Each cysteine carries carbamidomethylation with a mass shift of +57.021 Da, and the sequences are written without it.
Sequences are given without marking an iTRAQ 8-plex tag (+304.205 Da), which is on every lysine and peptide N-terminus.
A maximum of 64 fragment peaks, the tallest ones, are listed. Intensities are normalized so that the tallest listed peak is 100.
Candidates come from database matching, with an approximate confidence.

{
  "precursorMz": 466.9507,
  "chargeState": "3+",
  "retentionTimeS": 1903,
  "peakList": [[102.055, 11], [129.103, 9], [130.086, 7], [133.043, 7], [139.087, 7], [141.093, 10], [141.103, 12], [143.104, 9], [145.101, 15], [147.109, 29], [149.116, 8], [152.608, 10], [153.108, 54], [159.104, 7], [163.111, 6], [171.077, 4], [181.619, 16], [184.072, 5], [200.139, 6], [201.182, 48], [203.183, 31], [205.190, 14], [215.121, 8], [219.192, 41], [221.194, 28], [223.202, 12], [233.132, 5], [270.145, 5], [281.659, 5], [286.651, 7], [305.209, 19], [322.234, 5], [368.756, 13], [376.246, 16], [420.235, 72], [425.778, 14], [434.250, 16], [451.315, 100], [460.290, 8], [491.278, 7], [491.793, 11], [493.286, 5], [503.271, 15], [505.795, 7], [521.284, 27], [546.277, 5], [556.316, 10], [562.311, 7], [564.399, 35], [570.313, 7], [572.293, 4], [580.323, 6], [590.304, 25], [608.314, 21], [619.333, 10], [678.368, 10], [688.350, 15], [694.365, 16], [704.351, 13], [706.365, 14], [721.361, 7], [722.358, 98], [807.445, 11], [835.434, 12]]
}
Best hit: DTSNLLK 0.99
Modifications: only the fixed ones | Formula: C47[13C]14H107N15[15N]2O19 | Precursor mass error: -2.6 ppm | Intensity explained: 43% | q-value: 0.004 | Measured neutral mass: 1397.830 Da
Peak labels: 305.21 (cleaved tag) | 420.24 (b1) | 451.32 (y1) | 493.29 (a2) | 503.27 (b2-H2O) | 521.28 (b2) | 564.40 (y2) | 580.32 (a3) | 590.30 (b3-H2O) | 608.31 (b3) | 694.37 (a4) | 704.35 (b4-H2O) | 722.36 (b4) | 807.45 (a5) | 835.43 (b5)

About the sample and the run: The sample was prepared from Capra hircus. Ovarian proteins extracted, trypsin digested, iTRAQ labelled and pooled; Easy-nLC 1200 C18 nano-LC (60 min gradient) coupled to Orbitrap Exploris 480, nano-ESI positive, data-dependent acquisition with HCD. Conditions of this sample: strain: Anhui white goat; material: ovary; itraq mix: prepubertal and pubertal ovaries. The peptides result from digestion with trypsin.